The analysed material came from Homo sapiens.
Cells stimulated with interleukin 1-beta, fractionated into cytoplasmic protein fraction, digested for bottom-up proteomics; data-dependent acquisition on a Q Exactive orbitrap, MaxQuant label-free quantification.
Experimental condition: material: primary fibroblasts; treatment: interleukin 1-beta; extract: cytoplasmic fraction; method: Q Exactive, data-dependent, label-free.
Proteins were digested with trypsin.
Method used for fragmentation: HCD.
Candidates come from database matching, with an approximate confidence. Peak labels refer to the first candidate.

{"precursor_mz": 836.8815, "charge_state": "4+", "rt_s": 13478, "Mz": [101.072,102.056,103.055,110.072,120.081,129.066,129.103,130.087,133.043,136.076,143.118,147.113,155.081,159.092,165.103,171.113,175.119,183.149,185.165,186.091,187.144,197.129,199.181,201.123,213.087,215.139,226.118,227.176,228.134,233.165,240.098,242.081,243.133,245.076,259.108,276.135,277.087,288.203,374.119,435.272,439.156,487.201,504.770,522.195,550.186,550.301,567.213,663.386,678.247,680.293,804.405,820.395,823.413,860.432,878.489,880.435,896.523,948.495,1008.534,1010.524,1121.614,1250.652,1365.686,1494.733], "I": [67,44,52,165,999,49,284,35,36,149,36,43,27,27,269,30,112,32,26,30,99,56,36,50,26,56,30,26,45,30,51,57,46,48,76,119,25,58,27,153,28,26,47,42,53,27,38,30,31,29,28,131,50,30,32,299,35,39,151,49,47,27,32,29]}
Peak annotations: 101.072 = immonium Q, 102.056 = immonium E, 110.072 = immonium H, 120.081 = immonium F, 133.043 = immonium C(cam), 175.119 = y1, 215.139 = IE-CO internal, 243.133 = IE internal, 245.076 = ED internal, 259.108 = b2-NH3, 276.135 = b2, 277.087 = M[+15.9949]E internal, 288.203 = y2, 374.119 = EDE internal, 435.272 = y3, 439.156 = DDAH internal, 487.201 = IEDE internal, 504.770 = y8^2, 550.301 = y4, 663.386 = y5, 804.405 = y13^2, 823.413 = y6, 880.435 = y7, 1008.534 = y8, 1121.614 = y9, 1250.652 = y10, 1365.686 = y11, 1494.733 = y12
Likeliest peptide: FQQDDAHIFC[+57.0215]AM[+15.9949]EQIEDEIKGC[+57.0215]LDFLR
Match probability: 99%
Also possible: none close
Monoisotopic mass: 3343.4948 Da; Precursor error: +0.6 ppm; Protein: Threonine--tRNA ligase 1, cytoplasmic (TARS1, P26639); Position in protein: 458-484; Species: Homo sapiens; Neutral mass: 3343.497 Da; Residues whose order the peaks leave open: F1-Q2, Q3-Q14